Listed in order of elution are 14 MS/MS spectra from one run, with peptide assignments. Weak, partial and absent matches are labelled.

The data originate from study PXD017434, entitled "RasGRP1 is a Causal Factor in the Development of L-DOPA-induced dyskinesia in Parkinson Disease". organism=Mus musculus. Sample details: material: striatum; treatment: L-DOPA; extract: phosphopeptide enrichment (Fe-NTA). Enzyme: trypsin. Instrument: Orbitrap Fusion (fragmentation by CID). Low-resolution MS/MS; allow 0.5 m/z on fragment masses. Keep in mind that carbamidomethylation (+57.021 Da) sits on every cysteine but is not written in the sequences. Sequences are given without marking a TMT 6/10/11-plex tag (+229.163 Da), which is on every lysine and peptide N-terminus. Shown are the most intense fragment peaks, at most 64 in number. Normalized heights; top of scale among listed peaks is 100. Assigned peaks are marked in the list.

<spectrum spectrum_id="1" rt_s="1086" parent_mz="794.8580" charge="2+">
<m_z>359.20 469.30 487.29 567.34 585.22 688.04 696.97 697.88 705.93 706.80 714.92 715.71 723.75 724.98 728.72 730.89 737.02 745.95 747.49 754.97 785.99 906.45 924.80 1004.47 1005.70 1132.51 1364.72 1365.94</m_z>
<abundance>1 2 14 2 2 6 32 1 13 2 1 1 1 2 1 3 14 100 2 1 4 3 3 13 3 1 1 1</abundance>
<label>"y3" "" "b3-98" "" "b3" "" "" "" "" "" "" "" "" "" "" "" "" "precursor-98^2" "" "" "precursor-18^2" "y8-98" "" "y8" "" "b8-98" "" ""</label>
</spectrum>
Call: SST[Phospho]PPRQS[Phospho]PSR
Confidence: 30%
Other candidates: S[Phospho]STPPRQS[Phospho]PSR 20%; SS[Phospho]TPPRQS[Phospho]PSR 10%
The doubt is over which residue is modified.

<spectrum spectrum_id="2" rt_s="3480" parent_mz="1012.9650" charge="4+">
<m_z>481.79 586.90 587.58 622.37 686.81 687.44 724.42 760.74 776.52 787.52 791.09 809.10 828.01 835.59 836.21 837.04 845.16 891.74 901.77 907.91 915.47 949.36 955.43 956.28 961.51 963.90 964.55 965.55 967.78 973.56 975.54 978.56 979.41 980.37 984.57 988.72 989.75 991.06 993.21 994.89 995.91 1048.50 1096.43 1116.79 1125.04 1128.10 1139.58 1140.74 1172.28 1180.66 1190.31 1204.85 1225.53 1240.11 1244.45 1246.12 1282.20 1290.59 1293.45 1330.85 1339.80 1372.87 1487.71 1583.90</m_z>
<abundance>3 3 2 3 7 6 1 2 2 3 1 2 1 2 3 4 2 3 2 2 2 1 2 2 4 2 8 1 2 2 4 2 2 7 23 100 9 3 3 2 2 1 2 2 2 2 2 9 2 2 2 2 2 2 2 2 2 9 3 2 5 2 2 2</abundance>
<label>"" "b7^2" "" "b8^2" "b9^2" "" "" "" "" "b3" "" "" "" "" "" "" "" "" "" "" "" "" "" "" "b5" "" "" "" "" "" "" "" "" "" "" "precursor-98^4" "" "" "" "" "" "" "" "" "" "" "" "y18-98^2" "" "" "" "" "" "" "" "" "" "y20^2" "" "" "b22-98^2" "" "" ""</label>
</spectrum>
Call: KAESSPNAEPSDEGNSREHS[Phospho]AGSCTNFQCK
Confidence: 40%
Other candidates: KAESSPNAEPSDEGNS[Phospho]REHSAGSCTNFQCK 25%; KAESSPNAEPSDEGNSREHSAGS[Phospho]CTNFQCK 20%; KAESSPNAEPSDEGNSREHSAGSCT[Phospho]NFQCK 10%
The doubt is over which residue is modified.

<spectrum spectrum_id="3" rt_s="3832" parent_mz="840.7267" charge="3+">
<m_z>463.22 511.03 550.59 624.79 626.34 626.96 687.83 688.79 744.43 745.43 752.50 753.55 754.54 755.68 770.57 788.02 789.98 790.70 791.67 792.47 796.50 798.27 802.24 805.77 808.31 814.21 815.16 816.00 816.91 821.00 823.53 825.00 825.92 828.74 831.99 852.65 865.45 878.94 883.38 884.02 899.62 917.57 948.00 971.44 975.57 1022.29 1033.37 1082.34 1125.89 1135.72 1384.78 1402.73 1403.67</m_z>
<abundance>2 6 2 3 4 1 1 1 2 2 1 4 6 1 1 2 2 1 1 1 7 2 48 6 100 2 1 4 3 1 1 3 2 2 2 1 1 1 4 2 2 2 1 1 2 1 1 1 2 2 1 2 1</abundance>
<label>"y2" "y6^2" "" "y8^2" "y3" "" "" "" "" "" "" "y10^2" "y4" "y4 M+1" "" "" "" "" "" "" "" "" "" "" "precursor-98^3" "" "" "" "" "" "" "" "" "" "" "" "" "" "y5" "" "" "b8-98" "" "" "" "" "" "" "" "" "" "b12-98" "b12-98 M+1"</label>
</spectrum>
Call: QTTGSGSS[Phospho]QELDHEQYSK
Confidence: 40%
Other candidates: QTTGSGS[Phospho]SQELDHEQYSK 30%; QTTGS[Phospho]GSSQELDHEQYSK 10%; QT[Phospho]TGSGSSQELDHEQYSK 10%
The doubt is over which residue is modified.

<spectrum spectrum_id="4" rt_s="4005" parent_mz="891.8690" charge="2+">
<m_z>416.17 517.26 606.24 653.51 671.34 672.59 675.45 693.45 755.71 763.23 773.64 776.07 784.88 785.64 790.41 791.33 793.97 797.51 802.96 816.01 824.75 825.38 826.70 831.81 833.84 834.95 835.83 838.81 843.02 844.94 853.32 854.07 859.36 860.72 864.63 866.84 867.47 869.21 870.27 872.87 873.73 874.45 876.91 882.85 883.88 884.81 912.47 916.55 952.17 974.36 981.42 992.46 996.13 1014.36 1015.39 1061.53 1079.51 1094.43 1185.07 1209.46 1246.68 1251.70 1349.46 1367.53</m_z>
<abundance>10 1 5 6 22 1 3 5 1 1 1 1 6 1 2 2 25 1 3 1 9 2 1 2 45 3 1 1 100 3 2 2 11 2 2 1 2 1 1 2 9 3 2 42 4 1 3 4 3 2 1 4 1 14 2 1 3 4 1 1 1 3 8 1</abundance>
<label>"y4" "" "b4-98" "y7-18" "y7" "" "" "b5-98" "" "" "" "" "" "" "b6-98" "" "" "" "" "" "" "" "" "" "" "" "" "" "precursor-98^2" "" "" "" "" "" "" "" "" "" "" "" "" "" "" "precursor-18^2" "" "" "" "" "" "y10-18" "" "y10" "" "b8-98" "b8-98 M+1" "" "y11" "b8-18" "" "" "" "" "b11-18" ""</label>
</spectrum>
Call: SGYS[Phospho]SPGS[Phospho]PGTPGSR
Confidence: 80%
Other candidates: SGYSS[Phospho]PGS[Phospho]PGTPGSR 15%
The doubt is over which residue is modified.

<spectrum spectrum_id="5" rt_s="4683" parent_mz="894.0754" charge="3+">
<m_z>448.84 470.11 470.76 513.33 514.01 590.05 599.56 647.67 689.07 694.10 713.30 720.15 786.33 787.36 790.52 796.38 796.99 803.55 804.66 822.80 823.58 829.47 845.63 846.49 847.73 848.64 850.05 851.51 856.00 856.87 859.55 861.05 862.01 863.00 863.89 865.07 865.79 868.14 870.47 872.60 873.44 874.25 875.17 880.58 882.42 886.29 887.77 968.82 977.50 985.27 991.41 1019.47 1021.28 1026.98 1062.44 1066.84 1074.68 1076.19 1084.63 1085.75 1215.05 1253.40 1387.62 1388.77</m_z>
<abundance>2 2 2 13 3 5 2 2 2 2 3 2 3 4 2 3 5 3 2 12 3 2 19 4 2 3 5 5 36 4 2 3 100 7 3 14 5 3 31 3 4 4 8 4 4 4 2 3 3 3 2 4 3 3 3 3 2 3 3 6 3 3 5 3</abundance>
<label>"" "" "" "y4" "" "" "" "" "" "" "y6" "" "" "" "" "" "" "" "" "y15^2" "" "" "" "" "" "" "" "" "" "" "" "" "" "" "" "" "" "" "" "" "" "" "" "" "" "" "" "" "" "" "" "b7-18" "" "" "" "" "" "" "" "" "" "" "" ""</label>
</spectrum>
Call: SVSESHT[Phospho]PCPSESTGDTVPLQR
Confidence: 60%
Other candidates: SVSES[Phospho]HTPCPSESTGDTVPLQR 5%; SVS[Phospho]ESHTPCPSESTGDTVPLQR 5%
The doubt is over which residue is modified.

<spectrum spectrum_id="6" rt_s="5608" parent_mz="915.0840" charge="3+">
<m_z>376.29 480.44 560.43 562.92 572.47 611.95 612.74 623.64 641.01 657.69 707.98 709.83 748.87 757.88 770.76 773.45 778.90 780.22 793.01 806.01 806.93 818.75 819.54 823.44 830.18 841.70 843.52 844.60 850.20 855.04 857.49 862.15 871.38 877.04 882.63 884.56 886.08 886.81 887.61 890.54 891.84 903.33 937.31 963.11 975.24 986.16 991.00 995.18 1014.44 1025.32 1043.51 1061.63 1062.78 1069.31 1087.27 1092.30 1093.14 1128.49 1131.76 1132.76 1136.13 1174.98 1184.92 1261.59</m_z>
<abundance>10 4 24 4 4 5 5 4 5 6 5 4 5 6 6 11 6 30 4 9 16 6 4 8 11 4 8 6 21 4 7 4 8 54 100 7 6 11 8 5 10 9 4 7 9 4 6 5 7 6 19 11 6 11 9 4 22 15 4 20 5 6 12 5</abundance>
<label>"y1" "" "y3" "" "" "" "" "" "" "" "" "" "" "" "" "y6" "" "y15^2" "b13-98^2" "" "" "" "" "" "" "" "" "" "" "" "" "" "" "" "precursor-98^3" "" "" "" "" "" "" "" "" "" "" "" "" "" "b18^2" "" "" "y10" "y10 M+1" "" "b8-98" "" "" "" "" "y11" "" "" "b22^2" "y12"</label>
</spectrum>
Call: NHPGS[Phospho]DTS[Phospho]PEAEASSGGGGVALK
Confidence: 60%
Other candidates: NHPGSDT[Phospho]S[Phospho]PEAEASSGGGGVALK 20%; NHPGS[Phospho]DT[Phospho]SPEAEASSGGGGVALK 15%
The doubt is over which residue is modified.

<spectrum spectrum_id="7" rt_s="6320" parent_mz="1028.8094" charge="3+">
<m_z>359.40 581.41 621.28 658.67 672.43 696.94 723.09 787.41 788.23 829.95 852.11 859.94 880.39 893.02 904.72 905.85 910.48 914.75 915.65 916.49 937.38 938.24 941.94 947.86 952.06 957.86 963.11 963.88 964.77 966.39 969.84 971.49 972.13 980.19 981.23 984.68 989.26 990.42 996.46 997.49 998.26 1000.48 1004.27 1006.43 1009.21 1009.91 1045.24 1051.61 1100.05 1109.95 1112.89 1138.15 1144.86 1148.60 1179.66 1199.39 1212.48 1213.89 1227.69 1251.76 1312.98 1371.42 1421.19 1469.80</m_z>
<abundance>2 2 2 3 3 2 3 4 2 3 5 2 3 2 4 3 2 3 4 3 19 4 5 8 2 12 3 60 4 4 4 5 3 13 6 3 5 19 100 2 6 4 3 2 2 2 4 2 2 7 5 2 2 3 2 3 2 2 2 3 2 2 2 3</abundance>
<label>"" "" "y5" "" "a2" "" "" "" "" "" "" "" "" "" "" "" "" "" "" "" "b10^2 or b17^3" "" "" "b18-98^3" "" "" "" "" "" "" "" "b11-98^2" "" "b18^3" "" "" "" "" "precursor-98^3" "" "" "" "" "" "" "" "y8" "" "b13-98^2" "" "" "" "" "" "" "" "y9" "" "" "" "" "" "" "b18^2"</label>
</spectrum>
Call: KLEKEEEEGIS[Phospho]QES[Phospho]SEEEQ
Confidence: 70%
Other candidates: KLEKEEEEGIS[Phospho]QESS[Phospho]EEEQ 30%
The doubt is over which residue is modified.

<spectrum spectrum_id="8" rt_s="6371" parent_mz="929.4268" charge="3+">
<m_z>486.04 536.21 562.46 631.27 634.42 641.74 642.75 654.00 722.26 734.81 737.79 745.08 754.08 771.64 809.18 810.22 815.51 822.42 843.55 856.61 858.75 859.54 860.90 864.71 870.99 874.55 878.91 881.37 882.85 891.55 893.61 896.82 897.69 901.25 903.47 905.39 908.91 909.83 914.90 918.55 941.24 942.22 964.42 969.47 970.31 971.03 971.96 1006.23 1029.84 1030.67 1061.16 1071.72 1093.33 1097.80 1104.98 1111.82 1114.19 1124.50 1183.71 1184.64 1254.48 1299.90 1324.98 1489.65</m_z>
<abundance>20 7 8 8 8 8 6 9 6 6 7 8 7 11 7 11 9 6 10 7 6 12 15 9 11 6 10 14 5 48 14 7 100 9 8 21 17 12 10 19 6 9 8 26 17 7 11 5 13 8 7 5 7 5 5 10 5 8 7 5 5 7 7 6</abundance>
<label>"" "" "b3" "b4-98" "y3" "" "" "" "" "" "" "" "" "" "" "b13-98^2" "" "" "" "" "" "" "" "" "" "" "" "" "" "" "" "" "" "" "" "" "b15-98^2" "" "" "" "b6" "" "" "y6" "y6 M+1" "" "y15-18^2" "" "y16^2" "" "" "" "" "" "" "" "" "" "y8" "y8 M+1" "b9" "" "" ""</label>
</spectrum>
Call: GCDS[Phospho]PDPDTSYVLTPHTEEK
Confidence: 90%
Other candidates: GCDSPDPDT[Phospho]SYVLTPHTEEK 5%
The doubt is over which residue is modified.
Backbone bonds with an ion: 7 of 19

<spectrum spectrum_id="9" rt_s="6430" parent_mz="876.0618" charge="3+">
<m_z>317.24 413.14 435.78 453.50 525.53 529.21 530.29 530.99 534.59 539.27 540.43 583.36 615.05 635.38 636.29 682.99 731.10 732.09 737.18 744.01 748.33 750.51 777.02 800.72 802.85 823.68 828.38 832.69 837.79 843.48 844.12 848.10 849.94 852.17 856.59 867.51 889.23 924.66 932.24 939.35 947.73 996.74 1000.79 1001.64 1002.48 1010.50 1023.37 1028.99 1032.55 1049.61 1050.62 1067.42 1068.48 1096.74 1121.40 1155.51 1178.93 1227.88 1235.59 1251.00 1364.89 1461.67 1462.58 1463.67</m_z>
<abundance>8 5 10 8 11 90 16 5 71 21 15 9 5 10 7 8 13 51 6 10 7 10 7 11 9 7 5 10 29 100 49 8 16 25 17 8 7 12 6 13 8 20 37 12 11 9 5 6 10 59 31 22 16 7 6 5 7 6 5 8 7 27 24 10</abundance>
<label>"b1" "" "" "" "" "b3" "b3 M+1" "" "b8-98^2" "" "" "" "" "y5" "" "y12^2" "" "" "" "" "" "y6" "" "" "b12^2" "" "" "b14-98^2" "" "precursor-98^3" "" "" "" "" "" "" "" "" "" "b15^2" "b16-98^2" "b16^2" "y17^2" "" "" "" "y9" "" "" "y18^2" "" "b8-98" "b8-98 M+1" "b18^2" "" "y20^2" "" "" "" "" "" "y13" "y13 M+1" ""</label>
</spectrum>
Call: SPDPERSS[Phospho]PPMLSADDAEYPR
Confidence: 75%
Other candidates: SPDPERS[Phospho]SPPMLSADDAEYPR 25%
The doubt is over which residue is modified.

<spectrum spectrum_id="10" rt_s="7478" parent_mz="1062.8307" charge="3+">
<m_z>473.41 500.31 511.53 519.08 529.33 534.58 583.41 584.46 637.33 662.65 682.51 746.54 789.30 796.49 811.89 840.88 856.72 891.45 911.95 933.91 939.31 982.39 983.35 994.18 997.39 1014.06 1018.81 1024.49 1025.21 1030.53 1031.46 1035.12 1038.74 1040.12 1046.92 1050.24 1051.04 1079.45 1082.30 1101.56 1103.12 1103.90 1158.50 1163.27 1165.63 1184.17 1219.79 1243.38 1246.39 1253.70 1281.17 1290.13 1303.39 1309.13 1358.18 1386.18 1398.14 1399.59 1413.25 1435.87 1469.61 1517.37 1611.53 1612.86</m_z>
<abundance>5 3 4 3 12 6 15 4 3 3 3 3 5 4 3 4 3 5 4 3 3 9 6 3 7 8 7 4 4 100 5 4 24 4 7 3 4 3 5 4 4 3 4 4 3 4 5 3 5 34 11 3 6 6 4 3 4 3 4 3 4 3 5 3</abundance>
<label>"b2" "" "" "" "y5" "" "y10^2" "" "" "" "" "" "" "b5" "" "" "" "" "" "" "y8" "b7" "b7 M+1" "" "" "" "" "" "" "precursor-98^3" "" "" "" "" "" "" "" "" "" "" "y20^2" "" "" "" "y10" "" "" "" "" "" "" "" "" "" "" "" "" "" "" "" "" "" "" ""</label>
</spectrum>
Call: DQPPEADGQELPLEASDPESRS[Phospho]PLSGR
Confidence: 70%
Other candidates: DQPPEADGQELPLEASDPES[Phospho]RSPLSGR 15%; DQPPEADGQELPLEASDPESRSPLS[Phospho]GR 5%
The doubt is over which residue is modified.

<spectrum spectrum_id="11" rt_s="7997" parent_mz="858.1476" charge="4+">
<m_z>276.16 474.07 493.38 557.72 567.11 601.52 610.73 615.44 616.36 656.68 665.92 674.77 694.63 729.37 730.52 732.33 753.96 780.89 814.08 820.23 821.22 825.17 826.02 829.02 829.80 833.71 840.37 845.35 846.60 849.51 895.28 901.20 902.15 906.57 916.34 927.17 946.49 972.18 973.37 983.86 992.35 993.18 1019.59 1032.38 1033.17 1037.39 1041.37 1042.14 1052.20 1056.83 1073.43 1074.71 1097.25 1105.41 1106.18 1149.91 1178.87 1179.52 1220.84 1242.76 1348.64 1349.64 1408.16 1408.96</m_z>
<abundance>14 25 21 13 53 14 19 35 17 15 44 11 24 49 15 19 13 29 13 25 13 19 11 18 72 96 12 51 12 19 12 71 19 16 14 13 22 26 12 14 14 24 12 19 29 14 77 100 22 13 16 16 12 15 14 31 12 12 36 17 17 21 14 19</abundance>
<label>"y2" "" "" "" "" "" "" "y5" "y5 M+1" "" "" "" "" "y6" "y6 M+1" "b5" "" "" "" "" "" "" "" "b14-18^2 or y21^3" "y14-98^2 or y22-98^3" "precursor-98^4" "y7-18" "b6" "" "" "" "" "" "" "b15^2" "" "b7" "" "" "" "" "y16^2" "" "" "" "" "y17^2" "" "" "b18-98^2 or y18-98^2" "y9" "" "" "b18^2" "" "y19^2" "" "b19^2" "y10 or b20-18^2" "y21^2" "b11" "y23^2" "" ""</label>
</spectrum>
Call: VDNSSLTGESEPQTRS[Phospho]PDFTNENPLETR
Confidence: 80%
Other candidates: VDNSSLTGESEPQT[Phospho]RSPDFTNENPLETR 15%
The doubt is over which residue is modified.

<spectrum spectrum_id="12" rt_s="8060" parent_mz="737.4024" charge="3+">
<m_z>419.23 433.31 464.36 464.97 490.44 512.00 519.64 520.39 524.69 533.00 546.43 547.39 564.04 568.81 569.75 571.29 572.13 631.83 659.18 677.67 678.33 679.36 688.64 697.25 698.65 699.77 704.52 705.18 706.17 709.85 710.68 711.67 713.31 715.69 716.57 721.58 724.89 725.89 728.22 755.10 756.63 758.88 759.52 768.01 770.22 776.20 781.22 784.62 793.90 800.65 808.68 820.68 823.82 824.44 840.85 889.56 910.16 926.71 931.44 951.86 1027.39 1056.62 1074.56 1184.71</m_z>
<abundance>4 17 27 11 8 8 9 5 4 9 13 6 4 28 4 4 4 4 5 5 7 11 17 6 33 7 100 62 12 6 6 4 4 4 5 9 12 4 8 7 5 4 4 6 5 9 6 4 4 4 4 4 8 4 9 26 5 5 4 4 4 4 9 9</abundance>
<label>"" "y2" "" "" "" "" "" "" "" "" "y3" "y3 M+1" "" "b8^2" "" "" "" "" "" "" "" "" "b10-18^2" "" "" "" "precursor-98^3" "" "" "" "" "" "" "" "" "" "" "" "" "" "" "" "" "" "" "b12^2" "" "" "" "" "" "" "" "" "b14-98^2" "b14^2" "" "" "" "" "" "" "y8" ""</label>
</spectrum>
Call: GRS[Phospho]LNIADQEGTLLGK
Confidence: 95%
Other candidates: none in contention
Backbone bonds with an ion: 4 of 15

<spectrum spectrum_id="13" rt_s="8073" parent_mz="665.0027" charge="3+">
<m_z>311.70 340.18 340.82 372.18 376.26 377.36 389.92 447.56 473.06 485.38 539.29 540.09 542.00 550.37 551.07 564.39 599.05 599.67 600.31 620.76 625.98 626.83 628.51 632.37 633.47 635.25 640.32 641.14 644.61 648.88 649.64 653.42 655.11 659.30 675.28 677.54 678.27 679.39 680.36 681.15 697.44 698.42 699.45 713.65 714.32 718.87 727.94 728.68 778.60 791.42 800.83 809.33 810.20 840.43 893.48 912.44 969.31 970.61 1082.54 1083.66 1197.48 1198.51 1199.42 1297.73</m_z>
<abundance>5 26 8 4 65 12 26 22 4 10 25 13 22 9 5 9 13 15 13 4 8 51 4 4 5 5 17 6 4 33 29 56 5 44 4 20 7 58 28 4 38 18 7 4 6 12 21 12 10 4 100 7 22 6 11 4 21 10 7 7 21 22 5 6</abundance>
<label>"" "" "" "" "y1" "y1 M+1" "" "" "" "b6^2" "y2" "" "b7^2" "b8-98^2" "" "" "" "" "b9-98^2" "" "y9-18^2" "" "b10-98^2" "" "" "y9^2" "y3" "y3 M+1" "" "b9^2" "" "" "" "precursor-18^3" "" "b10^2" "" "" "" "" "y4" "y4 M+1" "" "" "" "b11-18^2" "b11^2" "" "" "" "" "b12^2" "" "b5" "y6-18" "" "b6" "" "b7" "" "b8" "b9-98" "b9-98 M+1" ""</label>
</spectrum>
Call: SQS[Phospho]IDEIDVGTYK
Confidence: 70%
Other candidates: S[Phospho]QSIDEIDVGTYK 25%
The doubt is over which residue is modified.

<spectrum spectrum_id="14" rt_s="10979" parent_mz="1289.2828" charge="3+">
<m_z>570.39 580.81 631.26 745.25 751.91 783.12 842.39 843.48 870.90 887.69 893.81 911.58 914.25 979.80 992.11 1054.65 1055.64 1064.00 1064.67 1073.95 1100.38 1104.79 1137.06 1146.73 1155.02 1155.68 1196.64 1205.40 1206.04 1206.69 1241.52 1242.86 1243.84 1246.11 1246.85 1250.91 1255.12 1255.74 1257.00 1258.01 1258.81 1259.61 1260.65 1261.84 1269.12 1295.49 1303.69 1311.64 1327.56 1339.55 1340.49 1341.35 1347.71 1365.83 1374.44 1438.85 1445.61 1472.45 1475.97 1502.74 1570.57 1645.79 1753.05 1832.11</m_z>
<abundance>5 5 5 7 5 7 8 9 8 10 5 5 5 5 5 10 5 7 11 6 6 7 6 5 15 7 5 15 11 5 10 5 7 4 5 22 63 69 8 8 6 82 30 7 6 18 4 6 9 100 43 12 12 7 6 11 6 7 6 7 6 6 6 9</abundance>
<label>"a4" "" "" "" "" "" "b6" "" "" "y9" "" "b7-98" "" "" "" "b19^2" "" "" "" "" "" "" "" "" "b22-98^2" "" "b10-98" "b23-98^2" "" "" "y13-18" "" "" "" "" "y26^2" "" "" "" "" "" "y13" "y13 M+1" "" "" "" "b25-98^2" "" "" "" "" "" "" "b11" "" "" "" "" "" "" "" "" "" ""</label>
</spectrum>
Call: VGLVEDS[Phospho]PSTAGDGDDSPVVSLTVPSTSPPSSSGLSR
Confidence: 35%
Other candidates: VGLVEDSPSTAGDGDDSPVVSLTVPSTS[Phospho]PPSSSGLSR 5%; VGLVEDSPSTAGDGDDS[Phospho]PVVSLTVPSTSPPSSSGLSR 5%
The doubt is over which residue is modified.